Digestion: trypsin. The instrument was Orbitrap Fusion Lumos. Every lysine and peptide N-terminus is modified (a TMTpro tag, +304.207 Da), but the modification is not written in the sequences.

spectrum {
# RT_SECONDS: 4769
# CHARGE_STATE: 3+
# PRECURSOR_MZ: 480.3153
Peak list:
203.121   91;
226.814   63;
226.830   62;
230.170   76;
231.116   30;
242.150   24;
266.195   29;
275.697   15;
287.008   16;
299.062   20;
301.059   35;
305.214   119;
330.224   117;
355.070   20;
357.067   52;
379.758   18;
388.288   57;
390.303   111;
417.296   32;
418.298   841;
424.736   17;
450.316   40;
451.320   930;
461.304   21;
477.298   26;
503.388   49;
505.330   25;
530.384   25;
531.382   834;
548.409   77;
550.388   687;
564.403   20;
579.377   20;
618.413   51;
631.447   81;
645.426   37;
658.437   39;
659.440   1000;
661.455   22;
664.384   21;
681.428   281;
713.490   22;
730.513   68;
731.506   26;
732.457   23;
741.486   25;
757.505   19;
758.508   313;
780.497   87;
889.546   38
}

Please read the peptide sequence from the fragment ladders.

Taking the precursor at m/z 480.3153 with its charge of 3+, we get a neutral mass of 1437.924 Da.

The y series goes from the C-terminus, and its starting value is water plus a proton (19.018):
y1 451.320: +432.302 = K(+304.21)
y2 550.388: +99.068 = V
y3 681.428: +131.040 = M
y4 780.497: +99.069 = V
Difference between MH+ and the last y ion: 658.43 = an unresolved gap

b fragments, read from the N-terminus, starting with one proton (1.007):
b1 418.298: +417.291 = L/I with the terminal +304.21
b2 531.382: +113.084 = L/I
b3 659.440: +128.058 = Q
b4 758.508: +99.068 = V
b5 889.546: +131.038 = M
Last b ion to MH+ minus water: 531.37 = a mass that would fit K(+304.21) + V

Record: peptide LIQVMVK, matched; mass 1437.924 Da, calculated. Caveat: nothing in these steps tells L from I.

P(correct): 0.99
Marked peaks: 451.320 y1, 550.388 y2, 275.697 y2^2, 681.428 y3, 780.497 y4, 418.298 b1, 531.382 b2, 659.440 b3, 758.508 b4, 889.546 b5, 741.486 b4-17, 390.303 a1, 503.388 a2, 631.447 a3, 730.513 a4, 203.121 internal-VM-28, 231.116 internal-VM, 242.150 internal-IQ, 305.214 cleaved tag